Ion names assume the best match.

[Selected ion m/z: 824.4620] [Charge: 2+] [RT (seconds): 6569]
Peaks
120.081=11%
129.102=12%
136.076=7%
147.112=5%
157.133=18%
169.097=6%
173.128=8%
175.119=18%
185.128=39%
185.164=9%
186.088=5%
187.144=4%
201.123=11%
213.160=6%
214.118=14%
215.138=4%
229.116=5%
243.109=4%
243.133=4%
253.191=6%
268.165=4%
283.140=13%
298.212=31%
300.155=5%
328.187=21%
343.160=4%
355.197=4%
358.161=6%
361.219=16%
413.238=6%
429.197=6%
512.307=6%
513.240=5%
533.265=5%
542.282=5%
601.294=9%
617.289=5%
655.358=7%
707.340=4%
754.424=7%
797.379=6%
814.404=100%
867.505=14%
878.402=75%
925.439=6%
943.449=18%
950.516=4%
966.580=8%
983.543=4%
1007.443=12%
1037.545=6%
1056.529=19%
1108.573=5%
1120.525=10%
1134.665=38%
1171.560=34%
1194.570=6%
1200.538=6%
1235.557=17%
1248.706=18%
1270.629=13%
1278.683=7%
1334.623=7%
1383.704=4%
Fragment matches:
* 175.119 = y1 +R
* 655.358 = y5
* 754.424 = y6 +V
* 867.505 = y7 +I
* 966.580 = y8 +V
* 1134.665 = y10 +PA
* 1248.706 = y11 +N
* 214.118 = b2 +VN
* 283.140 = b3-H2O
Putative peptide: VNSVNPAVIVTELHR
Estimated probability: 0.99
Not ruled out: none found
Modifications: none; Chemical formula: C72H122N22O22; Error: -0.6 ppm; Matched intensity: 17%; Source protein: Putative tropinone reductase (G4VFX0); Protein positions: 188-202; Residues whose order the peaks leave open: V1-N2, S3-V4, P6-A7, T11-H14

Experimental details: Taxon: Schistosoma mansoni. Recorded for this sample: material: male posterior third (back end); time: adult, 45 days after mouse infection; sex: male. Proteolysis was carried out with trypsin.